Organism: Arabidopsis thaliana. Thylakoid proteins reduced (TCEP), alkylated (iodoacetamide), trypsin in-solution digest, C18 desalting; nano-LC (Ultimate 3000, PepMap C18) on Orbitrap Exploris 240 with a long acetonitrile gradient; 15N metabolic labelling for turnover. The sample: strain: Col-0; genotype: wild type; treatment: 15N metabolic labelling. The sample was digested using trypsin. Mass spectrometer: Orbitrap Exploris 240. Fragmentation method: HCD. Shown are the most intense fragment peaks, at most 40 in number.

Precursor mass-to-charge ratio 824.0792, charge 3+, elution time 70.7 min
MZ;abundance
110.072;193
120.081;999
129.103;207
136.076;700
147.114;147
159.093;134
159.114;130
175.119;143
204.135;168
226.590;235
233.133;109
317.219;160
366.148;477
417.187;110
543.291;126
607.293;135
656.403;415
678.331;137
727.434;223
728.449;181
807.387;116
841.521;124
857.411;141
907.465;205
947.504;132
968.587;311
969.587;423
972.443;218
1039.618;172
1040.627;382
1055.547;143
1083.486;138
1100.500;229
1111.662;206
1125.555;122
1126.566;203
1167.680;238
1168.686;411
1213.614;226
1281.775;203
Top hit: IPGFGFVQTFYIQDTSDLHER 90%
PTMs: none | Chemical formula: C114H164N28O34 | Mass error: +7.8 ppm | Backbone bonds with an ion: 6 of 20 | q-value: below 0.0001 | Measured neutral mass: 2469.216 Da | Residues whose order the peaks leave open: I1-T9, F10-Y11, T15-E20
Explained peaks: {"H immonium": 110.07, "F immonium": 120.08, "Y immonium": 136.08, "y1": 175.12, "y10 2+": 607.29, "y7": 857.41, "b9": 947.50, "y8": 972.44, "y9-NH3": 1083.49, "y9": 1100.50}
Another precursor seems to contribute: FAM(ox)LGAAGAIAPEILGK (2+), giving y1 147.11, y2 204.14, y3 317.22, b3 366.15, y6 656.40, b7 678.33, y7 727.43, y11 1039.62, y13 1167.68